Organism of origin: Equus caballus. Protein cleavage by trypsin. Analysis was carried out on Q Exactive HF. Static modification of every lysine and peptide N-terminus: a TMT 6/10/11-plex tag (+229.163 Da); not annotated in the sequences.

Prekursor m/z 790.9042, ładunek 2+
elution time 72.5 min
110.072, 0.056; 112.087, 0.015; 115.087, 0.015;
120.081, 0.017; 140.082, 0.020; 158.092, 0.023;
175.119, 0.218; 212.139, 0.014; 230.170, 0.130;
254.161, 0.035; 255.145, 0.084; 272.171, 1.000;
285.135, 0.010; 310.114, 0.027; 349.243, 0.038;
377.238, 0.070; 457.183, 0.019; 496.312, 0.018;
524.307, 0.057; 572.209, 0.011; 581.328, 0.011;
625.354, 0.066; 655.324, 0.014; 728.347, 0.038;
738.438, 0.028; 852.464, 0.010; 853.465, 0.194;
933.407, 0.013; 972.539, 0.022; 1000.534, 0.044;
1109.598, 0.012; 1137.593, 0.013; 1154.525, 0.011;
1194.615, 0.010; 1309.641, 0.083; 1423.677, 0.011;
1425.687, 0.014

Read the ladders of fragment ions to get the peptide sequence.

The neutral mass is 1579.794 Da for the 2+ precursor at m/z 790.9042.

y series, reading in from the C-terminus, initial value water plus a proton (19.018):
y1 175.119: +156.101 = R
y2 272.171: +97.052 = P
y? 728.347: +456.176 = residues left unassigned
From: last y ion; to: whole peptide (MH+); difference: 852.45 = residues left unassigned

b fragments, read from the N-terminus, starting with one proton (1.007):
b1 377.238: +376.231 = F with the terminal +229.16
b2 524.307: +147.069 = F
b3 625.354: +101.047 = T
b4 738.438: +113.084 = L/I
b5 853.465: +115.027 = D
b6 1000.534: +147.069 = F
b7 1137.593: +137.059 = H
b8 1194.615: +57.022 = G
b9 1309.641: +115.026 = D
Between the last b ion and the whole peptide (MH+ - H2O): 253.15 = a gap (could be P + R, in either order)

Peptide match FFTLDFHGDPR; calc. mass 1579.799 Da. The masses do not tell L from I, so that choice is not read from the ladders.

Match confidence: 0.99
What each peak is:
| m/z | ion |
|---|---|
| 110.072 | H immonium |
| 112.087 | R-NH3 immonium |
| 120.081 | F immonium |
| 158.092 | y1-NH3 |
| 175.119 | y1 |
| 230.170 | intact tag |
| 254.161 | y2-H2O |
| 255.145 | y2-NH3 |
| 272.171 | y2 |
| 285.135 | internal FH |
| 310.114 | internal HGD |
| 349.243 | a1 |
| 377.238 | b1 |
| 457.183 | internal DFHG |
| 496.312 | a2 |
| 524.307 | b2 |
| 625.354 | b3 |
| 655.324 | b9++ |
| 728.347 | y6 |
| 738.438 | b4 |
| 853.465 | b5 |
| 972.539 | a6 |
| 1000.534 | b6 |
| 1109.598 | a7 |
| 1137.593 | b7 |
| 1194.615 | b8 |
| 1309.641 | b9 |